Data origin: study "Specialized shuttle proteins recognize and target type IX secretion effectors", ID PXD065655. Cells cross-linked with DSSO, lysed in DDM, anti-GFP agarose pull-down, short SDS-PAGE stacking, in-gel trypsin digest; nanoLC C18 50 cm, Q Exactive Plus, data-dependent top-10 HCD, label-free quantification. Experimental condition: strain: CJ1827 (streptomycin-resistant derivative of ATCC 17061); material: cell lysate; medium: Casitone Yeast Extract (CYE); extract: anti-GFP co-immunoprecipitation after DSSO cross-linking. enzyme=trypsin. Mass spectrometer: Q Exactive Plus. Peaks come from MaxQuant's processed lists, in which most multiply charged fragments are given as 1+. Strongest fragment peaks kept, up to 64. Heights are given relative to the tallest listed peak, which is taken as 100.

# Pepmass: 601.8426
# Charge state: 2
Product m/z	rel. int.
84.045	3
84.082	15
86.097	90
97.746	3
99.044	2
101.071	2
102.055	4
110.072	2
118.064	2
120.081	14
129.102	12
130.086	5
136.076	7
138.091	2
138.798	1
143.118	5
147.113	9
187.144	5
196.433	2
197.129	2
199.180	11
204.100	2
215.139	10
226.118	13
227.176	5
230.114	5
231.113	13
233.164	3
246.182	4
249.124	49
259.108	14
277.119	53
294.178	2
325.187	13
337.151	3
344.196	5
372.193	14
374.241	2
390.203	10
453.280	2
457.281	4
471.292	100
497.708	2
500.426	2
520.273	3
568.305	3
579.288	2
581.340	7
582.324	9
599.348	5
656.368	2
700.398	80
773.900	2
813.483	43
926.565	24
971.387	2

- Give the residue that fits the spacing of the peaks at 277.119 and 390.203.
  Delta = 113.084; match: leucine or isoleucine (L/I) (residue mass 113.084).

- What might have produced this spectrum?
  {"EFLITQPQVK": 0.99}

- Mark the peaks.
  imm(E-H2O) at 84.045, imm(K-NH3) at 84.082, imm(L/I) at 86.097, imm(Q) at 101.071, a1 at 102.055, imm(F) at 120.081, y1-H2O at 129.102, y1-NH3 at 130.086, y1 at 147.113, int. IT-CO at 187.144, int. IT-H2O at 197.129, int. LI-CO at 199.180, int. IT at 215.139, int. QP at 226.118, int. LI at 227.176, int. TQ at 230.114, y2 at 246.182, a2 at 249.124, b2-H2O at 259.108, b2 at 277.119, int. PQV at 325.187, b3-H2O at 372.193, y3 at 374.241, b3 at 390.203, y4-H2O at 453.280, y4 at 471.292, y5-NH3 at 582.324, y5 at 599.348, y6 at 700.398, y7 at 813.483, y8 at 926.565

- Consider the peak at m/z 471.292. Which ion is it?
  m/z 471.292 represents y4, namely the last 4 residues (PQVK), charge 1+.